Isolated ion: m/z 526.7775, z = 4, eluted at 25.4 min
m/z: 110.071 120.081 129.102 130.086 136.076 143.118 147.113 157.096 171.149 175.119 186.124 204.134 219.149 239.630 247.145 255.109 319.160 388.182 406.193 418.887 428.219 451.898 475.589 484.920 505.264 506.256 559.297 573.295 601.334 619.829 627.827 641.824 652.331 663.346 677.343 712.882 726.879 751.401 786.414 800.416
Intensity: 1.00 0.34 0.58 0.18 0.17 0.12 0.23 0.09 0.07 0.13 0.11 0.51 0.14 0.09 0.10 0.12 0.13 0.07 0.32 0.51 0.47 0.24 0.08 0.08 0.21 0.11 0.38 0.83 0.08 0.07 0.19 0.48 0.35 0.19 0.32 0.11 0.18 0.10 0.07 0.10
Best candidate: DRPHEGTRPVHAVFVSDGK 90%
Mods: none; Chemical formula: C91H142N30O28; Theoretical neutral mass: 2103.0610 Da; Precursor error: +9.4 ppm; Cleavages seen: 9 of 18; Protein match: Coronin (CORO1A, G1TF67); Position in protein: 199-217; Taxon: Oryctolagus cuniculus; Order not fixed by the main ion series: D1-V10
Identified fragments: 110.071 is imm(H) | 120.081 is imm(F) | 129.102 is y1-H2O | 130.086 is y1-NH3 | 147.113 is y1 | 186.124 is y2-H2O | 204.134 is y2 | 219.149 is VF-CO internal | 247.145 is VF internal | 255.109 is b2-NH3 | 319.160 is y3 | 388.182 is y4-H2O | 406.193 is y4 | 428.219 is b11+++ | 451.898 is b12+++ | 484.920 is b13+++ | 505.264 is y5 | 573.295 is b10++ | 641.824 is b11++ | 652.331 is y6 | 677.343 is b12++ | 726.879 is b13++ | 751.401 is y7 | 800.416 is b14++

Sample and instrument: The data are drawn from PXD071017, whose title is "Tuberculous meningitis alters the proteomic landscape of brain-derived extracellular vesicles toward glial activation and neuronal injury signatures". The sample originates from Oryctolagus cuniculus. Sample details: material: brain-derived extracellular vesicles. Digest: trypsin. Measurements were performed with Orbitrap Exploris 240 as the instrument.